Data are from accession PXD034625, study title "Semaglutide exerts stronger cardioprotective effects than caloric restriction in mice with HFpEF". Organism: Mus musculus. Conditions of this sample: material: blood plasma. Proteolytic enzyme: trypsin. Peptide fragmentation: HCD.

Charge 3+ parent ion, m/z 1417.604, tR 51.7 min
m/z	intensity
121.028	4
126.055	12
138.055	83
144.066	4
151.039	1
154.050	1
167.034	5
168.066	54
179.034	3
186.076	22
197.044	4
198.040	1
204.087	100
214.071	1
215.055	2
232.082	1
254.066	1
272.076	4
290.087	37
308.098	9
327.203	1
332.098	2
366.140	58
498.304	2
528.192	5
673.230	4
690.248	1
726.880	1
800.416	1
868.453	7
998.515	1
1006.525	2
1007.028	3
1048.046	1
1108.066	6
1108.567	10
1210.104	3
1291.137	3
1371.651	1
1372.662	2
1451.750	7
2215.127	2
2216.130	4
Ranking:
1. VN[Glycan:HexNAc4Hex5NeuGc2]LSFPSAQSLPASDTHLK selected as M+2	probable, 90%
Mods: an N-glycan of composition HexNAc4Hex5NeuGc2 on N2
Chemical formula: C173H278N30O92
Share of listed intensity explained: 87%
Measured neutral mass: 4249.790 Da (M+2 peak)
Order not fixed by the main ion series: V1-L3, S4-F5, P6-L11, P12-D15, T16-K19
Explained peaks:
m/z 138.055: oxonium HexNAc fragment
m/z 144.066: oxonium HexNAc fragment
m/z 168.066: oxonium HexNAc-2H2O
m/z 186.076: oxonium HexNAc-H2O
m/z 204.087: oxonium HexNAc
m/z 290.087: oxonium NeuGc-H2O
m/z 308.098: oxonium NeuGc
m/z 327.203: b3
m/z 366.140: oxonium HexHexNAc
m/z 498.304: y4
m/z 528.192: oxonium Hex2HexNAc
m/z 868.453: y8
m/z 1006.525: Y0^2+
m/z 1007.028: Y0^2+ isotope
m/z 1108.066: Y1^2+
m/z 1108.567: Y1^2+ isotope
m/z 1371.651: Y4^2+
m/z 1451.750: y14
m/z 2215.127: Y1
m/z 2216.130: Y1 isotope